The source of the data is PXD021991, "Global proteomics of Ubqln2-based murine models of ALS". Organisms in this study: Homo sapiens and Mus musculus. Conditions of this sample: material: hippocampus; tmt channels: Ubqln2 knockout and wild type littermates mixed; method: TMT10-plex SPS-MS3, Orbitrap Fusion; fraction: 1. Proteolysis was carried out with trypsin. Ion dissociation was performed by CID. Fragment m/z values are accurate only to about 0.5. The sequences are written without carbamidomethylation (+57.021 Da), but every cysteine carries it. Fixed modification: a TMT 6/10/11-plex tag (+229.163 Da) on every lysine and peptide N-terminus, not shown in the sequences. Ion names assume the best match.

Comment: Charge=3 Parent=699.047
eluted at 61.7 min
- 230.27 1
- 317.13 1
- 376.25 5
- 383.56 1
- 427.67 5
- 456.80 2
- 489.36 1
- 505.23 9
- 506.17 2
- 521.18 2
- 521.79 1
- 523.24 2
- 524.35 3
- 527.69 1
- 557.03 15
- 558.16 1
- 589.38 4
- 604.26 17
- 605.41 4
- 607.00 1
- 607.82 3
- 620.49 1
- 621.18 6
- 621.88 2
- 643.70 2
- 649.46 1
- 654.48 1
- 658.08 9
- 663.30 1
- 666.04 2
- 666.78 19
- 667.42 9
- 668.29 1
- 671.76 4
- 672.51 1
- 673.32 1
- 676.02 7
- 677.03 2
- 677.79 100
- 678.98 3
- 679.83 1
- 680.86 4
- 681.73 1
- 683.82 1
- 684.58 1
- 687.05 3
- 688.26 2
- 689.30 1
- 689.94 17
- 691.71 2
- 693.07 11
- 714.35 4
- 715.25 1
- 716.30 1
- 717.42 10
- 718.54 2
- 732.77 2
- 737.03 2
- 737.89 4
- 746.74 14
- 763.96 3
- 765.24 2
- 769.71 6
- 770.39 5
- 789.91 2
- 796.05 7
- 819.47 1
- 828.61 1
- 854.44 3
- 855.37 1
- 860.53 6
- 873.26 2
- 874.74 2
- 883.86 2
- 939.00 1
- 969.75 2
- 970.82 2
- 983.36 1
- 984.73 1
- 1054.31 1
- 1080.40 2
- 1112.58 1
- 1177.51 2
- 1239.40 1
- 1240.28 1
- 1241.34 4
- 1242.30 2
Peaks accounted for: 376.25 -> y1 | 505.23 -> y2 | 604.26 -> y3 | 717.42 -> y4 | 854.44 -> y5 | 427.67 -> y5²⁺ | 666.04 -> y9²⁺ | 521.18 -> b7²⁺ | 557.03 -> b8²⁺ | 621.18 -> b9²⁺ | 689.94 -> b10²⁺ | 746.74 -> b11²⁺ | 796.05 -> b12²⁺ | 860.53 -> b13²⁺ | 680.86 -> b10-H2O²⁺ | 506.17 -> y2 13C | 605.41 -> y3 13C | 718.54 -> y4 13C | 855.37 -> y5 13C
Match: VLDHAM[+15.9949]EAEHLVEK
How sure: very high, 99%
PTMs: oxidation on M6
Calculated monoisotopic mass: 2094.1185 Da
Share of listed intensity explained: 33%
Bond coverage: 8 of 13
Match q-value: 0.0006
Protein: Spectrin beta chain (Sptbn2, Q68FG2)
Location: 296-309
Observed mass: 2094.119 Da
Stretches of unproven order: V1-A5, M6-E7